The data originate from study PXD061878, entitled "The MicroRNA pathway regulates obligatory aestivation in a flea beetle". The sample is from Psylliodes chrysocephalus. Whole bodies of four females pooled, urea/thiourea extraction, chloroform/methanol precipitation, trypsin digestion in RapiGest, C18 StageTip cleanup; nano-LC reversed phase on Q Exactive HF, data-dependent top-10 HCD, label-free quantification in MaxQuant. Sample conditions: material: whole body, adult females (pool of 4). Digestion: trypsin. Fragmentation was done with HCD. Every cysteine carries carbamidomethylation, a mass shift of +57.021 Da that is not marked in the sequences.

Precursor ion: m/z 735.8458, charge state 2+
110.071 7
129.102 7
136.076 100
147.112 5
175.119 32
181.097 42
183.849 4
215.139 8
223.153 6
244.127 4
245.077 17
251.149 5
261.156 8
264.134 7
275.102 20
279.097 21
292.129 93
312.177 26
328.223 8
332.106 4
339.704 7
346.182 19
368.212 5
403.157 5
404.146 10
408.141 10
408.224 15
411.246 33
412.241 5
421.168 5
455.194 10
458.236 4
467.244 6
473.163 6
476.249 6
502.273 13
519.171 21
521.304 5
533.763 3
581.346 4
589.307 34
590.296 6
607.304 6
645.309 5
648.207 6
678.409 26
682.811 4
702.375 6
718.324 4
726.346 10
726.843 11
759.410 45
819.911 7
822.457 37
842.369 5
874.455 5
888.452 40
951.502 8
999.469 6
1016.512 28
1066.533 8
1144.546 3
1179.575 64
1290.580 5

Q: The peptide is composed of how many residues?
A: 13 amino acid residues.

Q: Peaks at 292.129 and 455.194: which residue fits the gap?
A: That is a gap of 163.065, so it matches tyrosine (Y) (residue mass 163.063).

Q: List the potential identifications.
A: {"YQYQEGISGVGNR": 0.90}

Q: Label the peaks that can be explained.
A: 175.12 y1, 346.18 y3, 502.27 y5, 589.31 y6, 759.41 y8, 888.45 y9, 1016.51 y10, 1179.58 y11, 590.30 y11^2, 292.13 b2, 455.19 b3, 645.31 y12-18^2, 275.10 b2-17, 264.13 a2, 726.84 precursor-18^2, 244.13 internal-SGV, 136.08 Imm-Y

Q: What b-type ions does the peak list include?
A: b2 and b3.